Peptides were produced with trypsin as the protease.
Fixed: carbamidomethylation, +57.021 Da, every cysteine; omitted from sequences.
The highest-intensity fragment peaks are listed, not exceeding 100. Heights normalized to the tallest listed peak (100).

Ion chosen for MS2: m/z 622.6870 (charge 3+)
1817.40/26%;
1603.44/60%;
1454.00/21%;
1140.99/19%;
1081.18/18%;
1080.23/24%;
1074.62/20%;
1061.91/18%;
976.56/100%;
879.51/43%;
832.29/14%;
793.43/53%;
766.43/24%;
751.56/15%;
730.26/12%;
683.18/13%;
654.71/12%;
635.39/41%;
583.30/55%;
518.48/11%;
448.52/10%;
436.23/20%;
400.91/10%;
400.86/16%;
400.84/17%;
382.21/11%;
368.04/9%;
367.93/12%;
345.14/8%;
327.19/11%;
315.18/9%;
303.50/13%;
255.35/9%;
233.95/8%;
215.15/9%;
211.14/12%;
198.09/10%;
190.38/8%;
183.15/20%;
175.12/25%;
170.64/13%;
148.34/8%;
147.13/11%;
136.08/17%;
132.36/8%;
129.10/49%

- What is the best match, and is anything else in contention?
    NLAHFPLPPIMSLLFR [99%]

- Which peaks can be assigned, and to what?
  [(175.12, "y1"), (436.23, "b4"), (583.30, "b5"), (635.39, "y5"), (766.43, "y6"), (793.43, "b7"), (879.51, "y7"), (976.56, "y8")]

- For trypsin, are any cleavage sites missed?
  No.

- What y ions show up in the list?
  y1, y5, y6, y7 and y8.

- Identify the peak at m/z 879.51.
  m/z 879.51, ion y7, the last 7 residues (IMSLLFR), charge 1+.